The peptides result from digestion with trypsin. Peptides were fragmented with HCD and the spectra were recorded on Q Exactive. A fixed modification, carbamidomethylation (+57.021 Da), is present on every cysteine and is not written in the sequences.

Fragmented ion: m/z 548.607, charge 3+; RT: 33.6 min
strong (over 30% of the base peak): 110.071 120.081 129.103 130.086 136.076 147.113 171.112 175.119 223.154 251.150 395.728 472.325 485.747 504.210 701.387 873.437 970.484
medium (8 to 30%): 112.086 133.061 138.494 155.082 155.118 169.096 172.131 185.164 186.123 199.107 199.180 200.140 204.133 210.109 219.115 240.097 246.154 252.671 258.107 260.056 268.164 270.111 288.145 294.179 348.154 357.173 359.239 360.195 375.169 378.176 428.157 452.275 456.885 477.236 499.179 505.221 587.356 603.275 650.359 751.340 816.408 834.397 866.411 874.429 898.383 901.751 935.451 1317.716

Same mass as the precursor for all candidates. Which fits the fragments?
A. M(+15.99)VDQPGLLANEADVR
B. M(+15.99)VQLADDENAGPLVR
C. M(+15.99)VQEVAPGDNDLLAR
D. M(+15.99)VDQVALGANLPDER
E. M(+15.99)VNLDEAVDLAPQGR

Choose C, M(+15.99)VQEVAPGDNDLLAR.

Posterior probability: 99%
Labelled peaks:
175.119  y1
246.154  y2
359.239  y3
472.325  y4
587.356  y5
294.179  y5++
701.387  y6
816.408  y7
873.437  y8
970.484  y9
485.747  y9++
375.169  b3
504.210  b4
603.275  b5
477.236  y9-NH3++
219.115  a2
268.164  internal VAP
357.173  internal VQE
499.179  internal PGDND
112.086  immonium R-NH3